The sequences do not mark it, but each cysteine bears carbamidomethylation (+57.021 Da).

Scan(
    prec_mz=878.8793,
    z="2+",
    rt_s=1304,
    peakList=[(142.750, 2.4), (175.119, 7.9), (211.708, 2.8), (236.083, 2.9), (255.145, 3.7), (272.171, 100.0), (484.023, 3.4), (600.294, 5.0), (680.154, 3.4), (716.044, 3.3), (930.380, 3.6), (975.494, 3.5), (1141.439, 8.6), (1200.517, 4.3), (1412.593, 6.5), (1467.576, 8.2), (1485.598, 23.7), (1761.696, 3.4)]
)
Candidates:
* ALCPDHDSDSSGKDPR (90%)
Monoisotopic mass: 1755.7482 Da
Bonds covered: 4 of 15
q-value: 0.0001
Protein match: Zinc transporter ZIP6 (SLC39A6, Q13433)
Position in protein: 144-159
Taxon: Homo sapiens
Neutral mass: 1755.744 Da
Fragment ions: y1 175.119, y2 272.171, y11 1200.517, y13 1412.593, b14 1485.598, y2-NH3 255.145, b14-H2O 1467.576

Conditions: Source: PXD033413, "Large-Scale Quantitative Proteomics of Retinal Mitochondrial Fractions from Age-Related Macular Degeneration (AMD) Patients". Sampled organism(s): Homo sapiens. The sample: material: retinal pigment epithelium, organelle-enriched fraction; clinical group: no AMD (Minnesota Grading System stage 1). The digesting enzyme was trypsin. These spectra were measured on Orbitrap Fusion Lumos.